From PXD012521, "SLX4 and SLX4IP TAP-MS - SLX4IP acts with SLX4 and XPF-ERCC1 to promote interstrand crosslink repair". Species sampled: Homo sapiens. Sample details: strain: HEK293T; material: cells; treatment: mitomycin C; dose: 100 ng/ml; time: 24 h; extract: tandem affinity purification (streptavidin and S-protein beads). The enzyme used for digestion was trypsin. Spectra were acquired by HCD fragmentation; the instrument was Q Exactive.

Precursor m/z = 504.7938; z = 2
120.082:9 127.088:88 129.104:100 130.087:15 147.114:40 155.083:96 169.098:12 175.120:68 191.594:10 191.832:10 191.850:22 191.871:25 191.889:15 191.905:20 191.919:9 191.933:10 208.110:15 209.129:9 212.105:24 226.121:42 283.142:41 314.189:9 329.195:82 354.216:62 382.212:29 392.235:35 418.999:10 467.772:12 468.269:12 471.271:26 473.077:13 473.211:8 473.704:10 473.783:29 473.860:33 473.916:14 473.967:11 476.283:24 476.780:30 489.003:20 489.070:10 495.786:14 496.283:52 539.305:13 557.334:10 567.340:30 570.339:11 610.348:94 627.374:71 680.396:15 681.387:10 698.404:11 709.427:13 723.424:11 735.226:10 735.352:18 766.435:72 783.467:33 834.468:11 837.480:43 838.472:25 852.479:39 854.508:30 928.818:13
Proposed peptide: GPAGVAARPGR (99%)
Modifications: none | Formula: C42H73N17O12 | Error: +10.5 ppm | Share of listed intensity explained: 60% | Bonds covered: 7 of 10 | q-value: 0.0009 | Protein match: Structure-specific endonuclease subunit SLX1 (SLX1A, Q9BQ83) | Residues: 2-12 | Protein's organism: Homo sapiens | Precursor neutral mass: 1007.573 Da
Peak assignments:
- 155.083: b2
- 610.348: y6-NH3
- 127.088: a2
- 329.195: y3
- 766.435: y8-NH3
- 627.374: y6
- 175.120: y1
- 354.216: a5
- 496.283: prec-NH3(2+)
- 837.480: y9-NH3
- 226.121: b3
- 283.142: b4
- 392.235: y8(2+)
- 783.467: y8
- 854.508: y9
- 382.212: b5
- 476.283: y10(2+)
- 208.110: b3-H2O
- 680.396: b8
- 495.786: prec-H2O(2+)
- 539.305: y5-NH3
- 709.427: y7-NH3
- 169.098: PA internal
- 468.269: y4-NH3
- 467.772: y10-NH3(2+)
- 834.468: b10
- 314.189: y6(2+)